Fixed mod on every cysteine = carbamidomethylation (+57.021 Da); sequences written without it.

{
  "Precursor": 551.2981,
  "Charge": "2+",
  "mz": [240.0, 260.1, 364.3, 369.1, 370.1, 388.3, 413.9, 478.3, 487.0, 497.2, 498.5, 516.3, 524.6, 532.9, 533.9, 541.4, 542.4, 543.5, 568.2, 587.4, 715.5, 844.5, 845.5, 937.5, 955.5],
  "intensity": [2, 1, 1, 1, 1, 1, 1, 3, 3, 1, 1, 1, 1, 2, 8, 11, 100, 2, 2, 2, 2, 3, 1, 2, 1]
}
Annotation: {"y3 +KLK": 388.3, "y5 +AQ": 587.4, "y7 +EQ": 844.5, "y8++ +Q": 487.0, "b8-H2O": 937.5, "parent-H2O++": 542.4, "y7 M+1": 845.5}
Possible peptides:
* EQEQAQKLK [very strong, 99%]
PTMs: none
Calculated monoisotopic mass: 1100.5826 Da
Mass error: -0.9 ppm
Explained intensity: 72%
Backbone bonds with an ion: 4 of 8
From protein: SCY1-like protein 2 (Scyl2, Q8CFE4)
Protein positions: 689-697

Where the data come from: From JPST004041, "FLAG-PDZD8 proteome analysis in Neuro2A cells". The origin of the sample is Mus musculus. The study identifies proteins that associate with PDZD8 in mouse Neuro2A cells. FLAG-PDZD8 complexes were purified from cells stably expressing FLAG-PDZD8 or an empty control vector and analysed by shotgun proteomics; peptides found in the control were subtracted from those in the FLAG-PDZD8 pull-down. Recorded for this sample: strain: Neuro2A; material: cells; extract: anti-FLAG immunoprecipitate, SDS-PAGE. Enzyme: trypsin. Data were collected on LTQ Orbitrap. Fragment tolerance: 0.5 m/z.